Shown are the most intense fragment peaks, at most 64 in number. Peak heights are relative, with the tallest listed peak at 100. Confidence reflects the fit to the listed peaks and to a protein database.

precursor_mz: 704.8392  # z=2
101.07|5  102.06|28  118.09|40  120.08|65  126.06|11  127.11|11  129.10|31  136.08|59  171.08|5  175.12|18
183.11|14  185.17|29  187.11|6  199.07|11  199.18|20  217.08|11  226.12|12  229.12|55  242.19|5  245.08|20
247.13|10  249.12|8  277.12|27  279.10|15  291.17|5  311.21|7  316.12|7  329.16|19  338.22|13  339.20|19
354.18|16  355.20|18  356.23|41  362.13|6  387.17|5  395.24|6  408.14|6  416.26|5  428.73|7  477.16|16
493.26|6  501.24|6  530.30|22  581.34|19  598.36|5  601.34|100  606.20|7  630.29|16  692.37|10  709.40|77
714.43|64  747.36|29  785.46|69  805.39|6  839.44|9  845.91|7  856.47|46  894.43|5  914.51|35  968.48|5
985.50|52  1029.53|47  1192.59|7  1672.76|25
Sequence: ESYDEAIANLQR
How sure: 99%
PTMs: none
Formula: C59H93N17O23
Monoisotopic mass: 1407.6630 Da
Share of listed intensity explained: 38%
Bond coverage: 9 of 11
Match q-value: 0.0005
Protein: E3 ubiquitin-protein ligase CHIP (STUB1, Q9UNE7)
Species: Homo sapiens
Precursor neutral mass: 1407.664 Da
Residues whose order the peaks leave open: E1-S2, L10-Q11
Annotated peaks: 101.07 (Imm-Q); 102.06 (a1); 136.08 (Imm-Y); 175.12 (y1); 199.07 (b2-18); 217.08 (b2); 316.12 (internal DEA); 362.13 (b3-18); 408.14 (internal YDE); 416.26 (y3); 477.16 (b4-18); 530.30 (y4); 601.34 (y5); 606.20 (b5-18); 714.43 (y6); 785.46 (y7); 914.51 (y8); 1029.53 (y9); 1192.59 (y10)

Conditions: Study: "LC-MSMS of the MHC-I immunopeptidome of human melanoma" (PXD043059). Material from Homo sapiens was analysed. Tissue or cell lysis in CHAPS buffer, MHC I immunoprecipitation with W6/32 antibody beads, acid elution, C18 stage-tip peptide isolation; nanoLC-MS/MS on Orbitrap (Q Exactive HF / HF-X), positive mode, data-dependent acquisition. Sample conditions: extract: MHC class I immunoprecipitated peptides. Which protease was used? None; the peptides were measured undigested.